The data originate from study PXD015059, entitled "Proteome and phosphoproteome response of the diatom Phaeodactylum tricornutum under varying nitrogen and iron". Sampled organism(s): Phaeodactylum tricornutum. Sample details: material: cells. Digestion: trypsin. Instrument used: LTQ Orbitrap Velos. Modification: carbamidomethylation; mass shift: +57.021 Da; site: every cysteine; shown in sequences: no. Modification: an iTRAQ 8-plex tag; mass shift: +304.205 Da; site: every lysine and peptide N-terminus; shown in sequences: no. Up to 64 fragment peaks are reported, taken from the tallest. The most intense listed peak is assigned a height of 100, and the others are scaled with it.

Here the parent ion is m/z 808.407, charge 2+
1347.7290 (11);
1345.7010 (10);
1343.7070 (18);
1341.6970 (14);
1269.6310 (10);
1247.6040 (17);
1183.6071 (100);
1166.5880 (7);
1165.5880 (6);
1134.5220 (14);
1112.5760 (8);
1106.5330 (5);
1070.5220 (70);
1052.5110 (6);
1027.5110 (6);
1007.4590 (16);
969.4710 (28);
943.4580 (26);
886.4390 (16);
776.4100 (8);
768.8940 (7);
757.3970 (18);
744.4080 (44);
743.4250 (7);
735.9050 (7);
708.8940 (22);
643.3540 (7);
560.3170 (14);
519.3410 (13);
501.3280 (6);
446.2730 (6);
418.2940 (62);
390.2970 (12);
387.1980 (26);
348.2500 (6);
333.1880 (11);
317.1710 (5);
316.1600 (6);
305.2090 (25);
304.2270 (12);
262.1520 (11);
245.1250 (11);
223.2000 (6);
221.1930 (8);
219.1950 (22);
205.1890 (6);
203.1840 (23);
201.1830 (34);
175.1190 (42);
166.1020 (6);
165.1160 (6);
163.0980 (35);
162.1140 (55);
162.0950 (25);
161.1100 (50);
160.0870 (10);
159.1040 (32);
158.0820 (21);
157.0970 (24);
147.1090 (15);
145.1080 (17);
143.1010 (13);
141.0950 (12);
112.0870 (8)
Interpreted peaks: y1 at 175.1190; y2 at 262.1520; y3 at 333.1880; y4 at 446.2730; y5 at 560.3170; b1 at 418.2940; b2 at 519.3410; y2-NH3 at 245.1250; y3-NH3 at 316.1600; y6-CH4SO at 643.3540; y7-CH4SO at 757.3970; y8-CH4SO at 886.4390; y10-CH4SO at 1134.5220; b2-H2O at 501.3280; a1 at 390.2970; precursor-CH4SO(2+) at 776.4100; immonium R-NH3 at 112.0870
Proposed sequence: LTM(+15.99)ENM(+15.99)NLASR, probability 99%
Modifications: oxidation on M3 and oxidation on M6
Formula: C58[13C]7H114N19[15N]O23S2
Calculated mass: 1614.8012 Da
Backbone bonds with an ion: 7 of 10
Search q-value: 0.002
Source protein: Uncharacterized protein (PHATRDRAFT_48813, B7G8G7)
Protein positions: 93-103
Organism: Phaeodactylum tricornutum